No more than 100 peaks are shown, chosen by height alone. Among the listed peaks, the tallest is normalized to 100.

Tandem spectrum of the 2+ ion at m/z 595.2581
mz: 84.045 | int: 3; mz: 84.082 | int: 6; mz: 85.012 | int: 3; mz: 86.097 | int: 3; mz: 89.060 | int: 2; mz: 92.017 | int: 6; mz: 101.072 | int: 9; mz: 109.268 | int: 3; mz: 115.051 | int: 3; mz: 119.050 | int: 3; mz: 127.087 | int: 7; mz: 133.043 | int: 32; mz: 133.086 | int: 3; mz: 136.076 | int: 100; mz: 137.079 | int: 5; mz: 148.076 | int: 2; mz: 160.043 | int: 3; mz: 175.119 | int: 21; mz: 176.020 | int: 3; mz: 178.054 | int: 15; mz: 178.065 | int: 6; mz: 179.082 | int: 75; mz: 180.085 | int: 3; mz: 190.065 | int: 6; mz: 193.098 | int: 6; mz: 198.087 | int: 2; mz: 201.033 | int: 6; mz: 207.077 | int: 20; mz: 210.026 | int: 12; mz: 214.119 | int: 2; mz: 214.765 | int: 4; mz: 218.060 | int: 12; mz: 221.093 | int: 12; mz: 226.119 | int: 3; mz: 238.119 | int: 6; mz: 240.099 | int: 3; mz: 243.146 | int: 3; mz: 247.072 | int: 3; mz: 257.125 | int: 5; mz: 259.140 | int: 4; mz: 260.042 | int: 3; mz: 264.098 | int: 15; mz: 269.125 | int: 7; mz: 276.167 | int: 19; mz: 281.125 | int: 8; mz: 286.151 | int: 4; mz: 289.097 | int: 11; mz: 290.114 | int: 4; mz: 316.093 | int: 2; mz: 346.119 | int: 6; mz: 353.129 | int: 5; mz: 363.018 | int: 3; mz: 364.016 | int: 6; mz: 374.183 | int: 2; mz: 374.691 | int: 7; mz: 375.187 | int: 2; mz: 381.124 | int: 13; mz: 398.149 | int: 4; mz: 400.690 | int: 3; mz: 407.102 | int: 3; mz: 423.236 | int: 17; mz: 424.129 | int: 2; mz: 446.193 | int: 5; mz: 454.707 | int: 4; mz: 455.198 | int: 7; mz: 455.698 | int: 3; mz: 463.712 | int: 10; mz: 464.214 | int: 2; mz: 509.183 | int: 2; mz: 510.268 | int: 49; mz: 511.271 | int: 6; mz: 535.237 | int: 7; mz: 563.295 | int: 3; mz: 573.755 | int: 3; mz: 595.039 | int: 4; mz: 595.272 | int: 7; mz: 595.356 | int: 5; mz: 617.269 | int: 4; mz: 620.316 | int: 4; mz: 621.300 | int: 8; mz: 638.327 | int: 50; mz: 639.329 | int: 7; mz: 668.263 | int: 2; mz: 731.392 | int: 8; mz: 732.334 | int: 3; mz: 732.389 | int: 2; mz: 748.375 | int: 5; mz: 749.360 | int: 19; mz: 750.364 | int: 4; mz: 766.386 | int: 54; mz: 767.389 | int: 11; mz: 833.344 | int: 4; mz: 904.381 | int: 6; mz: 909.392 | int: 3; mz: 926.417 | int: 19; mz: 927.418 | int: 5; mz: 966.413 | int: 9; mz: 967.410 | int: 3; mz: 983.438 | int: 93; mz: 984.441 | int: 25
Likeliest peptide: [+43.0058]-YGC[+57.0215]QQSFTR, probability 0.85
Formula: C49H72N16O17S
Calculated monoisotopic mass: 1188.4982 Da
Precursor mass error: +2.9 ppm
Matched intensity: 75%
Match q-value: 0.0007
Taxon: Candidatus Nitrospira
Peak annotations:
| m/z | ion |
|---|---|
| 84.05 | imm. Q-17 |
| 101.07 | imm. Q |
| 133.04 | imm. C(cam) |
| 136.08 | imm. Y |
| 137.08 | imm. Y isotope |
| 175.12 | y1 |
| 179.08 | a1 |
| 180.09 | a1 isotope |
| 190.07 | internal GC[+57.0215]-28 |
| 207.08 | b1 |
| 218.06 | internal GC[+57.0215] |
| 257.13 | internal QQ |
| 259.14 | y2-17 |
| 264.10 | b2 |
| 276.17 | y2 |
| 289.10 | internal C[+57.0215]Q |
| 346.12 | internal GC[+57.0215]Q |
| 374.69 | y6-18(2+) |
| 423.24 | y3 |
| 424.13 | b3 |
| 454.71 | y7-18(2+) |
| 455.20 | y7-17(2+) |
| 455.70 | y7-17(2+) isotope |
| 463.71 | y7(2+) |
| 464.21 | internal QSFT |
| 510.27 | y4 |
| 511.27 | y4 isotope |
| 620.32 | y5-18 |
| 621.30 | y5-17 |
| 638.33 | y5 |
| 639.33 | y5 isotope |
| 748.38 | y6-18 |
| 749.36 | y6-17 |
| 750.36 | y6-17 isotope |
| 766.39 | y6 |
| 767.39 | y6 isotope |
| 909.39 | y7-17 |
| 926.42 | y7 |
| 927.42 | y7 isotope |
| 966.41 | y8-17 |
| 967.41 | y8-17 isotope |
| 983.44 | y8 |
| 984.44 | y8 isotope |

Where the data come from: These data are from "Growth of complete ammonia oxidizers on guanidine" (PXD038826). The sample was sourced from Candidatus Nitrospira inopinata. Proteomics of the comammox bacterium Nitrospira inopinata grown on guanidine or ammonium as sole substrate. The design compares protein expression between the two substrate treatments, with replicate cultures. Cells lysed in urea/thiourea, reduced with DTT, alkylated with iodoacetamide, trypsin digested, desalted on C18 ZipTips; nanoLC-MS on Q Exactive HF, Orbitrap MS 350-1550 m/z at 120,000 resolution. Protease used: trypsin. The fragmentation method was HCD, and the measurements were made on Q Exactive HF.